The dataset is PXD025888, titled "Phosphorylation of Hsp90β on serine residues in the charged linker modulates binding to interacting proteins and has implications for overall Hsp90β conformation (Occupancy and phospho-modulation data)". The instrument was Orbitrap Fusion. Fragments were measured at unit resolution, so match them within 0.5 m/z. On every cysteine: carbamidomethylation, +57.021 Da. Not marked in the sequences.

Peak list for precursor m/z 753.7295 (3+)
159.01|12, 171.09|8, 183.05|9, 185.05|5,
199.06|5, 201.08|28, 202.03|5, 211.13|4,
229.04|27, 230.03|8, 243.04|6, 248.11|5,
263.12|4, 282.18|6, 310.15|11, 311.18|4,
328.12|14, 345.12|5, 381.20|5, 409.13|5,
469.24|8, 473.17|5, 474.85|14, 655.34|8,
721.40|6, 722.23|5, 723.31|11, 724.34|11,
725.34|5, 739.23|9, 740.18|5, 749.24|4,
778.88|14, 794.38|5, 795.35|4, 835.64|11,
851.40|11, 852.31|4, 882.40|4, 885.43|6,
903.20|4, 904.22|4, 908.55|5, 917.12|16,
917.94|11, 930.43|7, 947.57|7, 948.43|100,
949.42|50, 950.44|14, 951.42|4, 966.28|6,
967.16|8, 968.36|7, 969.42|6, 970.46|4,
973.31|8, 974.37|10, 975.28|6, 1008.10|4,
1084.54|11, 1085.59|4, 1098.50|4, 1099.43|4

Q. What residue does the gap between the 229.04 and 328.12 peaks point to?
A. The spacing comes out at 99.08. That corresponds to valine (V), residue mass 99.07.

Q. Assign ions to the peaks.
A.
mz,ion
185.05,y(1) +R[+10.0083]
469.24,y(4) +GLN
851.40,y(8)
948.43,y(9) +P
474.85,y(9)²⁺
1084.54,y(10) +K[+8.0142]
721.40,y(13)²⁺ +DNQ
778.88,y(14)²⁺ +D
835.64,y(15)²⁺ +L
917.12,y(16)²⁺ +Y
229.04,b(2) +EV
328.12,b(3) +V
930.43,y(9)-H2O
211.13,b(2)-H2O
310.15,b(3)-H2O
201.08,a(2)
852.31,y(8)+i
949.42,y(9)+i
1085.59,y(10)+i

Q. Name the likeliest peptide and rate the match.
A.
#1 EVVVYLDDNQK[+8.0142]PPVGEGLNR[+10.0083] (confident)

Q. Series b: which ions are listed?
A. b2 and b3.

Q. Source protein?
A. Nuclear pore complex protein Nup98-Nup96 (NUP98, P52948), residues 798 to 817.

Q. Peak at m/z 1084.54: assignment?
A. Assignment for m/z 1084.54: y(10), i.e. the last 10 residues (KPPVGEGLNR), charge 1+.